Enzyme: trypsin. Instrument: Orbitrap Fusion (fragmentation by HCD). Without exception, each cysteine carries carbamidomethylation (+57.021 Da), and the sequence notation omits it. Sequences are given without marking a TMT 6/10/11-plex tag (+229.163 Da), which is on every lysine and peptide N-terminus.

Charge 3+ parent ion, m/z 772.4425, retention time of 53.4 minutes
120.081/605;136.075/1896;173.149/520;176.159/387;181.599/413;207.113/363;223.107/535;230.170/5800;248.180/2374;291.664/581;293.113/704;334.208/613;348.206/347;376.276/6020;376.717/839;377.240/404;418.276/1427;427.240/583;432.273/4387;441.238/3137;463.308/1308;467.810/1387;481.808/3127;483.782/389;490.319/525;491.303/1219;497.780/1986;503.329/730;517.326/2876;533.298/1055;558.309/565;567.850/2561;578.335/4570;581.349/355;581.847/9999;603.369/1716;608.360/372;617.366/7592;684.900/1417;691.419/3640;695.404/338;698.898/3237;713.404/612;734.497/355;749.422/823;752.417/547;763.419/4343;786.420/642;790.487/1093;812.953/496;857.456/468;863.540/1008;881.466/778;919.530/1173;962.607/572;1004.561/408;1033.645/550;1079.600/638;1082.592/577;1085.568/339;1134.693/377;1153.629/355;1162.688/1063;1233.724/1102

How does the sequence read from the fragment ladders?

Precursor m/z = 772.4425, charge = 3+, neutral mass = 2314.306 Da.

y ladder from the C-terminus, baseline water + proton = 19.018:
y1 376.276: +357.258 = K(+229.16)
y2 491.303: +115.027 = D
y3 578.335: +87.032 = S
y4 691.419: +113.084 = L/I
y5 790.487: +99.068 = V
y6 919.530: +129.043 = E
y7 1082.592: +163.062 = Y
y8 1153.629: +71.037 = A
Gap between the last y ion and the whole peptide (MH+): 1161.68 = residues not identified by this step

b ladder, read from the N-terminal end, beginning with a proton (1.007):
b1 377.240: +376.233 = F with the terminal +229.16
b2 734.497: +357.257 = K(+229.16)
b3 863.540: +129.043 = E
b4 962.607: +99.067 = V
b5 1033.645: +71.038 = A
b6 1162.688: +129.043 = E
b7 1233.724: +71.036 = A

Sequence matched: FKEVAEAYEVLSDK (theoretical mass 2314.303 Da). Note that the steps do not separate L from I.

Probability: 0.99
Peak assignments: 120.081 imm(F) | 136.075 imm(Y) | 230.170 tag ion | 293.113 int. YE | 376.276 y1 | 377.240 b1 | 432.273 b3^2 | 481.808 b4^2 | 491.303 y2 | 517.326 b5^2 | 578.335 y3 | 581.847 b6^2 | 608.360 b7-18^2 | 617.366 b7^2 | 691.419 y4 | 698.898 b8^2 | 734.497 b2 | 763.419 b9^2 | 790.487 y5 | 812.953 b10^2 | 863.540 b3 | 919.530 y6 | 962.607 b4 | 1033.645 b5 | 1082.592 y7 | 1134.693 a6 | 1153.629 y8 | 1162.688 b6 | 1233.724 b7